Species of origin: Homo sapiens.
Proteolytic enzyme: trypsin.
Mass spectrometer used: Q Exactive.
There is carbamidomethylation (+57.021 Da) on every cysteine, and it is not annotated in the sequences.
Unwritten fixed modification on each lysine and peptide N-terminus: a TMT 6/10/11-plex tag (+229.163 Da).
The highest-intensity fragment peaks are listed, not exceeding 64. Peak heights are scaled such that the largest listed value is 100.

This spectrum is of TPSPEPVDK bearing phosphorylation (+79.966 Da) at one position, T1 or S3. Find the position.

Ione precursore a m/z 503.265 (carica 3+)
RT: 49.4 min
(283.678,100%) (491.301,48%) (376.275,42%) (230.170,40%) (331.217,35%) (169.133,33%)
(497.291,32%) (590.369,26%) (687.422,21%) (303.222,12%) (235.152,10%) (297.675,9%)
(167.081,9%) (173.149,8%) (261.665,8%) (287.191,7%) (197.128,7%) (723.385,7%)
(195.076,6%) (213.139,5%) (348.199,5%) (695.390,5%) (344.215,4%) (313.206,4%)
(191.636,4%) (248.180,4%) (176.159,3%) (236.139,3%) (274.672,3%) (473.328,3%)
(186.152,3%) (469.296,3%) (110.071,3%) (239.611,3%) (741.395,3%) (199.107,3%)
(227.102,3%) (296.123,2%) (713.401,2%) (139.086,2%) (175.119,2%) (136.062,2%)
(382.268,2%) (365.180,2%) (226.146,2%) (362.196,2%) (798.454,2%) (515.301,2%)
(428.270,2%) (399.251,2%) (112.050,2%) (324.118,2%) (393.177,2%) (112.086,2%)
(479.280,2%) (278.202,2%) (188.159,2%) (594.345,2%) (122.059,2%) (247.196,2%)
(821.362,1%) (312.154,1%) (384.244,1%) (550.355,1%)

TPS[Phospho]PEPVDK, modified at S3. The fragment evidence, b1 at 331.217 and b2 at 428.270, agrees with S3 but not with T1.

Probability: 99%
Assigned peaks: 491.301 [y2] | 376.275 [y1] | 230.170 [cleaved tag] | 331.217 [b1] | 169.133 [PV-CO internal] | 497.291 [b3-H3PO4] | 590.369 [y3] | 687.422 [y4] | 303.222 [a1] | 197.128 [PV internal] | 723.385 [b5-H3PO4] | 344.215 [y4^2] | 199.107 [PE-CO internal] | 227.102 [PE internal] | 798.454 [y5-H2O] | 428.270 [b2] | 594.345 [b4-H3PO4] | 821.362 [b5] | 312.154 [PVD internal]